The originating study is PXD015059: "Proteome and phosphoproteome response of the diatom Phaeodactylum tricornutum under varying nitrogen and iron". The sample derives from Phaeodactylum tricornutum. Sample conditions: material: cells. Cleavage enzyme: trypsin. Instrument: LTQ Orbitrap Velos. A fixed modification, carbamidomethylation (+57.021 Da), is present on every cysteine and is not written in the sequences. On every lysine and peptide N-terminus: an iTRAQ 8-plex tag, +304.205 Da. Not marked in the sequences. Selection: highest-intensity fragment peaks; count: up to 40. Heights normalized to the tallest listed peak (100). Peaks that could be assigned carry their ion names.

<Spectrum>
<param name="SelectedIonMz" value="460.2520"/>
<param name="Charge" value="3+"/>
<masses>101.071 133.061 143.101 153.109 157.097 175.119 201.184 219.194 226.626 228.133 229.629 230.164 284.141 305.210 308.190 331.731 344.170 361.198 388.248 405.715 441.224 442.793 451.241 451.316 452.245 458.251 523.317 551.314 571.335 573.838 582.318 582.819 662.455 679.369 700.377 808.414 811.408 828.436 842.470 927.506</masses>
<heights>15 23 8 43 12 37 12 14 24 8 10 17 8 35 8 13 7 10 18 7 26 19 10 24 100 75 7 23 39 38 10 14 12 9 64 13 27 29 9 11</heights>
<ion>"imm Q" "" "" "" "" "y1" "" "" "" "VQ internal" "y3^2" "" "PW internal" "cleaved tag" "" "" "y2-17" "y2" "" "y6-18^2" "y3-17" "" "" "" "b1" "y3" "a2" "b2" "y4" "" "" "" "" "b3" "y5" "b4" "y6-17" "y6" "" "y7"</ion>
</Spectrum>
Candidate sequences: {"M(ox)VQELPWR": "99%"}
Theoretical neutral mass: 1377.7382 Da
Precursor mass error: -2.9 ppm
Protein: Uncharacterized protein (PTTT1_LOCUS54474, A0A8J9SI47)
Organism: Phaeodactylum tricornutum
Residues the ladder does not order: none